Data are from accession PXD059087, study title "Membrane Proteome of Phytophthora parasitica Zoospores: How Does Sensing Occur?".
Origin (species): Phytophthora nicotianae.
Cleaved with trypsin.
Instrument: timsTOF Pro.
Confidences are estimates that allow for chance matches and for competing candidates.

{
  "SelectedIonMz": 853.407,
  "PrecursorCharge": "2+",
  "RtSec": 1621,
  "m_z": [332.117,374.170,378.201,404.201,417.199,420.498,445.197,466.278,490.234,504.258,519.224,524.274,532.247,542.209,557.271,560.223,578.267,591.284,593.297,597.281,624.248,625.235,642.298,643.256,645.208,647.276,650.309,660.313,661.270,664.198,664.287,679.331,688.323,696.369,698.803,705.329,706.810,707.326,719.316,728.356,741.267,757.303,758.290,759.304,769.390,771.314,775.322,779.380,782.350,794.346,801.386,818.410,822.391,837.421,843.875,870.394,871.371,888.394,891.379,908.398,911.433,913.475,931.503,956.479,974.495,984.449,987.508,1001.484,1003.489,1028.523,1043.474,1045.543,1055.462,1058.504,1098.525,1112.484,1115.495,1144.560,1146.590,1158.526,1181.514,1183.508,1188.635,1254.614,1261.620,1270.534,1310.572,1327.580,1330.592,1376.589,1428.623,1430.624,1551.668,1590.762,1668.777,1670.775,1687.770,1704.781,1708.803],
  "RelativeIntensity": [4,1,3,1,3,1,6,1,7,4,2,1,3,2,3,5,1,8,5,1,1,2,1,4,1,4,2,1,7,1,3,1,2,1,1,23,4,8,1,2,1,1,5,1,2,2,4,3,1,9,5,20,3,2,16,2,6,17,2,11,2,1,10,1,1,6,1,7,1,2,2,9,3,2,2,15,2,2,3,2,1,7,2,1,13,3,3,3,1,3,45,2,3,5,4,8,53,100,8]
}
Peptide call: N(+0.98)TDIDTNLINTNSNR 98%
Intensity explained: 31%; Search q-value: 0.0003; Protein: Uncharacterized protein (AM588_10001243, W2KKM9); Location: 205-219; Observed mass: 1704.799 Da; Residues the ladder does not order: T2-I4, S13-R15
Explained peaks: 417.199 a4, 445.197 b4, 490.234 y4, 542.209 b5-H2O, 560.223 b5, 591.284 y5, 643.256 b6-H2O, 661.270 b6, 679.331 y12-NH3++, 705.329 y6, 757.303 b7-H2O, 758.290 b7-NH3, 775.322 b7, 801.386 y7-NH3, 818.410 y7, 870.394 b8-H2O, 871.371 b8-NH3, 888.394 b8, 913.475 y8-H2O, 931.503 y8, 984.449 b9-NH3, 1001.484 b9, 1028.523 y9-NH3, 1045.543 y9, 1146.590 y10, 1261.620 y11, 1330.592 b12, 1590.762 y14